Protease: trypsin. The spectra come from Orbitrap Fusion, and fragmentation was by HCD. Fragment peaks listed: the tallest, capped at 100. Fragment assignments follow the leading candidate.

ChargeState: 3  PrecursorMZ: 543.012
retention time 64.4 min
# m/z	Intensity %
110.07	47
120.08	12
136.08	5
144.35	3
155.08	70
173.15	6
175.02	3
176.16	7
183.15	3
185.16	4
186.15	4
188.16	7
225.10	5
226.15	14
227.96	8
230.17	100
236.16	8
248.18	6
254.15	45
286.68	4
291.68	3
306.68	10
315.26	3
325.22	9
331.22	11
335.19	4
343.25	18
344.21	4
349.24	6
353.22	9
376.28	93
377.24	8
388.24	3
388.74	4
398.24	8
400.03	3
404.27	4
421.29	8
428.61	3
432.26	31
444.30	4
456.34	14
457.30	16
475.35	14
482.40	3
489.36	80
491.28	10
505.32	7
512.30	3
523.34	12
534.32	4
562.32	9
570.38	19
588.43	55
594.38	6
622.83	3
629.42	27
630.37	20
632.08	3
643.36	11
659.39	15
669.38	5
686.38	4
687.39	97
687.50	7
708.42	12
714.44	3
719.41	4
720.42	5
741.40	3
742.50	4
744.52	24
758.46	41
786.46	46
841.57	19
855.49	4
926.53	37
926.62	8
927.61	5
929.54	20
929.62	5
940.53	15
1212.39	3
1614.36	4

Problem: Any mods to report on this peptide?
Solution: Yes, the following: a TMT 6/10/11-plex tag on the N-terminus and a TMT 6/10/11-plex tag on K12.

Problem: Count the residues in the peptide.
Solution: Length: 12 residues.

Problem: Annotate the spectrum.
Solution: 376.28 y1; 489.36 y2; 588.43 y3; 687.50 y4; 744.52 y5; 841.57 y6; 421.29 y6++; 331.22 b1; 432.26 b2; 630.37 b4; 687.39 b5; 786.46 b6; 940.53 b8; 669.38 b5-H2O; 404.27 a2; 659.39 a5; 758.46 a6; 254.15 int(GVP); 353.22 int(VPGV); 230.17 whole tag

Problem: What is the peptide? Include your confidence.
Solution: (+229.16)-TTPTGVPGVVLK(+229.16) - very strong